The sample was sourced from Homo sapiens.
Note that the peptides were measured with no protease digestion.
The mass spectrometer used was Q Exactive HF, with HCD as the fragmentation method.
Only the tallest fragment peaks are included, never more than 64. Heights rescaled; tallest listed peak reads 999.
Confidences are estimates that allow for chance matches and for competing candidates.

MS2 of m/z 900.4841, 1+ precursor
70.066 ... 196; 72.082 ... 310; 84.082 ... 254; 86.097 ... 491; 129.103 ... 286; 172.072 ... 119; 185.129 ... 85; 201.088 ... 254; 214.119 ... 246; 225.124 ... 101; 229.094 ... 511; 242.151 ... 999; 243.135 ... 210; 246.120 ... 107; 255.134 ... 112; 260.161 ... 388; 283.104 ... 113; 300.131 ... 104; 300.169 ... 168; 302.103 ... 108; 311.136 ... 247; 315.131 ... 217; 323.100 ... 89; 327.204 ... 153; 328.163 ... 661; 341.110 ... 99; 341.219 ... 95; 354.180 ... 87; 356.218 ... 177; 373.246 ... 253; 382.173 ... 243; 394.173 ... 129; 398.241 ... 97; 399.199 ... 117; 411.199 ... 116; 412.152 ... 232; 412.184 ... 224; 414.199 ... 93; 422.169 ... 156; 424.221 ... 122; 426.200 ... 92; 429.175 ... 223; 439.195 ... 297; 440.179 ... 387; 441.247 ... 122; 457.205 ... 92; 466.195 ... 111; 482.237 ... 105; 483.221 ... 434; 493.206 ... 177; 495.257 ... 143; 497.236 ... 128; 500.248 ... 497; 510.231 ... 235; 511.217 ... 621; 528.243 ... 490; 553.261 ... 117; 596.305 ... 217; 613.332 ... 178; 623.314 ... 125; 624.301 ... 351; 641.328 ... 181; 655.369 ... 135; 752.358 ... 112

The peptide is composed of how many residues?
Peptide length = 9 residues.

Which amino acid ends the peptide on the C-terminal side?
Leucine or isoleucine, symbol L/I.

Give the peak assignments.
260.161 (y2+ +QL) | 373.246 (y3+ +L) | 201.088 (b2+ +AE) | 315.131 (b3+ +N) | 429.175 (b5+ +GG) | 528.243 (b6+ +V) | 641.328 (b7+ +L) | 242.151 (y2-H2O+) | 412.152 (b5-NH3+) | 510.231 (b6-H2O+) | 511.217 (b6-NH3+) | 623.314 (b7-H2O+) | 624.301 (b7-NH3+) | 752.358 (b8-NH3+) | 500.248 (a6+) | 613.332 (a7+) | 214.119 (int(GGV)) | 229.094 (int(NGG)) | 327.204 (int(GGVL)) | 328.163 (int(NGGV)) | 341.219 (int(VLQ)) | 398.241 (int(GVLQ)) | 72.082 (immonium V) | 86.097 (immonium L/I)

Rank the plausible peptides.
AENGGVLQL
Probability correct: 98%
Other contenders: nothing close

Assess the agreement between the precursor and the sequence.
Calculated m/z 900.4785 implies an error of +6.2 ppm.